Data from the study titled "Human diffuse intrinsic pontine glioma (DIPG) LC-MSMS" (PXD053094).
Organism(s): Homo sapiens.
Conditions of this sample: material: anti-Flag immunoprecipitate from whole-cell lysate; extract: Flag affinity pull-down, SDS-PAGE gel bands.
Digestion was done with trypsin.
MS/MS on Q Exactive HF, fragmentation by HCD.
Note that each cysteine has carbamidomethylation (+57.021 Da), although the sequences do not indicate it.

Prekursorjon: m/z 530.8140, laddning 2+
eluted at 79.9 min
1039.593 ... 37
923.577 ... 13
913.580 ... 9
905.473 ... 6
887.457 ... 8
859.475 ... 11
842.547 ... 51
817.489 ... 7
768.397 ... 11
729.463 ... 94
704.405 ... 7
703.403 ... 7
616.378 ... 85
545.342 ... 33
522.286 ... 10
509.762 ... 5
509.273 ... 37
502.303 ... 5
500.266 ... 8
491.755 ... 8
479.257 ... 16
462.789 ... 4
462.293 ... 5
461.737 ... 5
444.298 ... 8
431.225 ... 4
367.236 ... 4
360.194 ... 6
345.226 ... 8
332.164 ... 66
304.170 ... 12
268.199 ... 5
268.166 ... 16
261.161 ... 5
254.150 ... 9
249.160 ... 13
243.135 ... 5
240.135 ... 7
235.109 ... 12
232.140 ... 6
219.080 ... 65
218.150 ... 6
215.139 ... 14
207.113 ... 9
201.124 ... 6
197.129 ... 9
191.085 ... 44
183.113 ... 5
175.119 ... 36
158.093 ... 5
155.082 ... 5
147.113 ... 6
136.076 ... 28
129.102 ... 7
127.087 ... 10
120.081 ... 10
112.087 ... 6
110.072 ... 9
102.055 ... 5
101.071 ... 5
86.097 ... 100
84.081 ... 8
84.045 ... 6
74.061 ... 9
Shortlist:
1. M[Oxidation]ALLATVLGR | 0.99
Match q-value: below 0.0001
Protein: Multifunctional protein CAD (CAD, P27708)
Neutral mass: 1059.613 Da
Order not shown by the fragments: none
Peak assignments:
74.061,imm. T
86.097,imm. L/I
112.087,imm. R-NH3
155.082,b(2)-CH4SO
158.093,y(1)-NH3
175.119,y(1)
183.113,int. TV-H2O
191.085,a(2)
201.124,int. TV
219.080,b(2)
232.140,y(2)
268.166,b(3)-CH4SO
304.170,a(3)
332.164,b(3)
345.226,y(3)
444.298,y(4)
545.342,y(5)
616.378,y(6)
729.463,y(7)
842.547,y(8)
913.580,y(9)